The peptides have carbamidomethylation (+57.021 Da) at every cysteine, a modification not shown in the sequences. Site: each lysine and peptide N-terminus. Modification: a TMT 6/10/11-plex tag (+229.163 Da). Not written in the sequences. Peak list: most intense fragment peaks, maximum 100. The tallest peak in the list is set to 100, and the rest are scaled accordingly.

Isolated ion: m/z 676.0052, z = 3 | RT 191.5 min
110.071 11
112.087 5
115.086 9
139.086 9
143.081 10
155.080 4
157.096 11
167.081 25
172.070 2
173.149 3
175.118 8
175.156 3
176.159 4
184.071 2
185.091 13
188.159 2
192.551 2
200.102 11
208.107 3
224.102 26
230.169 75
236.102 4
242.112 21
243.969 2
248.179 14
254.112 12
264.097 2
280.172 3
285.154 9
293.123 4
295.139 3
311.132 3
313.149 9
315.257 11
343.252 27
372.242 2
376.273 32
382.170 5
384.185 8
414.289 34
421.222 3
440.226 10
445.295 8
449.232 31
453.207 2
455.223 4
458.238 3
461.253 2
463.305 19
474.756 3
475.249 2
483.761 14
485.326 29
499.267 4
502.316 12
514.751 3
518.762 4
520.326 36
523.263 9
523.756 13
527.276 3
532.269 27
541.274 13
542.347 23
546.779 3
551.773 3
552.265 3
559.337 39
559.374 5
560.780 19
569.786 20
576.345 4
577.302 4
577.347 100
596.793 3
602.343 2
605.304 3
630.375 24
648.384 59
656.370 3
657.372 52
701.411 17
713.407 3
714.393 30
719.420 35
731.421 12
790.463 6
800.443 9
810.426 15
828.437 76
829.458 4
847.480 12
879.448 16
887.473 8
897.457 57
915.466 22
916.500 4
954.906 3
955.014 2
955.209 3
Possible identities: {"IAAGDGNSPS(ph)GAAAGGSK": "80%", "IAAGDGNS(ph)PSGAAAGGSK": "15%"}
These differ only in where the modification sits.
Protein: 1,3-beta-glucan synthase (CHLRE_13g574900v5, A0A2K3CZX6) | Position in protein: 2053-2070 | Species: Chlamydomonas reinhardtii | Precursor neutral mass: 2024.994 Da
Peak identities under the best match: y1 at 376.27; y2 at 463.31; y3 at 520.33; y4 at 577.35; y5 at 648.38; y6 at 719.42; y7 at 790.46; y8 at 847.48; b1 at 343.25; b2 at 414.29; b3 at 485.33; b4 at 542.35; b5 at 657.37; b6 at 714.39; b7 at 828.44; b8 at 915.47; y2-18 at 445.30; y3-18 at 502.32; y4-18 at 559.34; y4-18^2 at 280.17; y5-18 at 630.38; y6-18 at 701.41; y9-98 at 916.50; b7-18 at 810.43; b8-18 at 897.46; a1 at 315.26; a7 at 800.44; a8 at 887.47; int AA-28 at 115.09; int AA at 143.08; int SP-28 at 157.10; int SP-18 at 167.08; int GN at 172.07; int SP at 185.09; int AAG at 200.10; cleaved tag at 230.17

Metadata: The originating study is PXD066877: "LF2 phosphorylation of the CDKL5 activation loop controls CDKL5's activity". Sample source (organism): Chlamydomonas reinhardtii. Protease: trypsin. The fragments were produced by HCD.